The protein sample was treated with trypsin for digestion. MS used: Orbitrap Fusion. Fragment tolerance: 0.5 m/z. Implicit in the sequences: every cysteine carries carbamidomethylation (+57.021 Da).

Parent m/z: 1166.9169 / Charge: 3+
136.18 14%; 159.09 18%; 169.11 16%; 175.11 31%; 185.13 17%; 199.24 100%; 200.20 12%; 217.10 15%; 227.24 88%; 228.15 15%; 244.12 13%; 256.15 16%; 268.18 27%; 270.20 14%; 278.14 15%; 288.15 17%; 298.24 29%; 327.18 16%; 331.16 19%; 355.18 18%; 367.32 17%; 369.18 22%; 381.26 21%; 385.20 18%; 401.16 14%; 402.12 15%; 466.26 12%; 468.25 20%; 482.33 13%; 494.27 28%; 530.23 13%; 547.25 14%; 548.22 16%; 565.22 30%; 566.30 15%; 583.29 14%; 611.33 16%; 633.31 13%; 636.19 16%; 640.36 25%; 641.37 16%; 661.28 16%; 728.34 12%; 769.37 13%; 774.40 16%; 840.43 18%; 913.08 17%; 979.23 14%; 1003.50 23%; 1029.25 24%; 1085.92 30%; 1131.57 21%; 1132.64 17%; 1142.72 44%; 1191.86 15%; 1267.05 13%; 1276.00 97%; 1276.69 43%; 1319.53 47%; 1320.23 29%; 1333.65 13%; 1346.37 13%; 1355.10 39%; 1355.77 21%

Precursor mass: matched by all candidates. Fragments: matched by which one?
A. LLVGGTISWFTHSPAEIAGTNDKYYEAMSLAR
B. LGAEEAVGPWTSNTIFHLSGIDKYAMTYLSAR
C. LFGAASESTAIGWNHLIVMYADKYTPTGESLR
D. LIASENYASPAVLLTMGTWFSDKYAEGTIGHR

Answer: D
The matched b and y ions number 3 for A, 2 for B, 6 for C and 22 for D.

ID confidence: 99%
Peak annotations: 136.18 is imm Y, 159.09 is imm W, 175.11 is y1, 185.13 is y3++, 199.24 is a2, 227.24 is b2, 270.20 is a3, 298.24 is b3, 367.32 is b4-H2O, 369.18 is y3, 385.20 is b4, 482.33 is y4, 583.29 is y5, 611.33 is b6-NH3, 640.36 is y6, 769.37 is y7, 774.40 is b7-NH3, 840.43 is y8, 913.08 is y16++, 1003.50 is y9, 1029.25 is y18++, 1085.92 is y19++, 1131.57 is y10, 1132.64 is y10 13C, 1191.86 is y21++, 1276.00 is y23++, 1319.53 is y24++, 1333.65 is y12, 1355.10 is y25++